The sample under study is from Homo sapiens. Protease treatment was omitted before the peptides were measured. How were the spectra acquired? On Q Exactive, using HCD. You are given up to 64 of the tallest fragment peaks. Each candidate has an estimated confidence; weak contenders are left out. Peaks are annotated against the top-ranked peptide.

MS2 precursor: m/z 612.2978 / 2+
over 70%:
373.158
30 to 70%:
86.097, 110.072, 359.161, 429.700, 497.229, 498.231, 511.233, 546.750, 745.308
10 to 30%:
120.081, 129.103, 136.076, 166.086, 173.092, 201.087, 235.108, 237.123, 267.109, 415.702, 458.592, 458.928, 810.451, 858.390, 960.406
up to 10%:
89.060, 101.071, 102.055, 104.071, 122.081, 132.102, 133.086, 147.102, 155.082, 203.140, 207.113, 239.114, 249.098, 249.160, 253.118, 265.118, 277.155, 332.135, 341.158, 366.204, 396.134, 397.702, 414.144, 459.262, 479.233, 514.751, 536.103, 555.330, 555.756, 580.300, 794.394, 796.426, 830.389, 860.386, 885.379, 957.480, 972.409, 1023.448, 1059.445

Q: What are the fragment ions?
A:
y1 +I	132.102
y2 +A	203.140
y3 +Y	366.204
y7	810.451
y8 +M[+15.9949]	957.480
b2 +HE	267.109
b3 +M[+15.9949]	414.144
b6 +PPH	745.308
b6++	373.158
b7 +I	858.390
b7++	429.700
b8++ +Y	511.233
b9++ +A	546.750
b2-H2O	249.098
b3-H2O	396.134
b7-CH4SO	794.394
a2	239.114
precursor-CH4SO++	580.300
internal-YA-CO	207.113
internal-YA	235.108
internal-IY-CO	249.160
internal-IY	277.155
Imm-L/I	86.097
Imm-E	102.055
Imm-H	110.072
Imm-Y	136.076

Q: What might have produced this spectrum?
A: HEM[+15.9949]PPHIYAI, probability 99%

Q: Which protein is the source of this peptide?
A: Myosin-10 (MYH10, P35580), residues 148 to 157; number of other genes with the same peptide: 2.

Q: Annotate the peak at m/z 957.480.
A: Assignment for m/z 957.480: y8, i.e. the last 8 residues (MPPHIYAI), charge 1+.

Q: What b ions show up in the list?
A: b2, b3, b6, b7, b8 and b9.

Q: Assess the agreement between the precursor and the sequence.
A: The calculated m/z comes out at 612.2975, for an error of +0.5 ppm.